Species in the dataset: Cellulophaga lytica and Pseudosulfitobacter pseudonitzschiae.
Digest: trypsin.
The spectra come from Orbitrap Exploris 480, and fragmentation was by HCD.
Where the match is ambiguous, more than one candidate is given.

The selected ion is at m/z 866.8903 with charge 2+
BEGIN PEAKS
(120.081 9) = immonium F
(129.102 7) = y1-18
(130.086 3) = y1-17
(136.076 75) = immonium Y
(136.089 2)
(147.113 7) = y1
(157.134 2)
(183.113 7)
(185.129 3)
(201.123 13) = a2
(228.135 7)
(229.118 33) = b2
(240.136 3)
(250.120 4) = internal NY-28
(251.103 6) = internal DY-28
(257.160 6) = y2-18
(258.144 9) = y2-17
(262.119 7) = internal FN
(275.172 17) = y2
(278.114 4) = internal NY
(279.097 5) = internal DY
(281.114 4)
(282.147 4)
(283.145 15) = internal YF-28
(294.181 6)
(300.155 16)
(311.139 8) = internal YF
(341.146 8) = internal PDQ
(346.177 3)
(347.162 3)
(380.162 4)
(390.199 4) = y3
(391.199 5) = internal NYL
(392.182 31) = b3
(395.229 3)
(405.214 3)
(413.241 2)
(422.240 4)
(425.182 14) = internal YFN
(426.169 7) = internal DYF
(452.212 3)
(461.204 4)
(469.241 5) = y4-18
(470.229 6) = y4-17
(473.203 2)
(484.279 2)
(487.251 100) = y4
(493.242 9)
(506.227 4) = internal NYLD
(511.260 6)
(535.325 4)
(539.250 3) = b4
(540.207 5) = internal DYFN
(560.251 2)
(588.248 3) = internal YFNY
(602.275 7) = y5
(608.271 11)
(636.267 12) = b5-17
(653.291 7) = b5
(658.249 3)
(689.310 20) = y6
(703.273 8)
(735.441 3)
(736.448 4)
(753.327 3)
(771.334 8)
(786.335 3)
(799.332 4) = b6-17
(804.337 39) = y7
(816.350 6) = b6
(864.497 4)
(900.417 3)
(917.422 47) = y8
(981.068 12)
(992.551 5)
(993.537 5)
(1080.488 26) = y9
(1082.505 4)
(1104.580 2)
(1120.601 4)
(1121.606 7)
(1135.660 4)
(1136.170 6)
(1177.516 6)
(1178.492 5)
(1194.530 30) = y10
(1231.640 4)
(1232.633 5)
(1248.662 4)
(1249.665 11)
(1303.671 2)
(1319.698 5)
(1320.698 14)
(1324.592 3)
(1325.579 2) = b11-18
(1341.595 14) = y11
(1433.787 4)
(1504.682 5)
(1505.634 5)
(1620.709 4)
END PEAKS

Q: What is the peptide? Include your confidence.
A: IDYFNYLDSDPDQK
Probability correct: 0.99
Apparently also in the isolation window: EVALAQQEQSLLQFK, 2+, precursor 866.47. Ions: y2 294.181; b3 300.155; b4 413.241; y3 422.240; b5 484.279; y4 535.325; y6 735.441; y9 1120.601; y10 1248.662; y11 1319.698